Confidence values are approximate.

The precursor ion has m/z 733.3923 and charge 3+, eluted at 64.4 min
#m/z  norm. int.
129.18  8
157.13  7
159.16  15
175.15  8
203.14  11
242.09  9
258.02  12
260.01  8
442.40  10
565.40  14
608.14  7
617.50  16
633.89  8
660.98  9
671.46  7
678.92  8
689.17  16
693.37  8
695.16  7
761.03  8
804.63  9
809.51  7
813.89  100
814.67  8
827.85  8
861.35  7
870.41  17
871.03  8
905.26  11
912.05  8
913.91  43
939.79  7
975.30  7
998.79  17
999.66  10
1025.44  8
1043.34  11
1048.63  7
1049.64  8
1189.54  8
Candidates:
- TTGISLPSGHAQGALLEQVYR, fairly confident, 90%
Modified residues: none; Elemental formula: C96H156N28O31; Theoretical neutral mass: 2197.1491 Da; Mass error: +2.7 ppm; Share of listed intensity explained: 52%; Order not fixed by the main ion series: P7-G9, H10-Q12, G13-E17, Q18-R21
Labelled peaks:
565.40 y4
1048.63 y9
693.37 y12(2+)
813.89 y15(2+)
870.41 y16(2+)
913.91 y17(2+)
998.79 y19(2+)
203.14 b2
260.01 b3
157.13 y1-18
804.63 y15-18(2+)
242.09 b3-18
442.40 b5-18

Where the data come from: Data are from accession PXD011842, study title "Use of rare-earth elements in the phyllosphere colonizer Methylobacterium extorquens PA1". The sample derives from Methylorubrum extorquens PA1. Sample conditions: strain: PA1; material: bacterial cells. Enzymatic digestion was performed using trypsin. MS/MS on Orbitrap Fusion, fragmentation by HCD. Expect fragment mass errors of up to 0.5 m/z.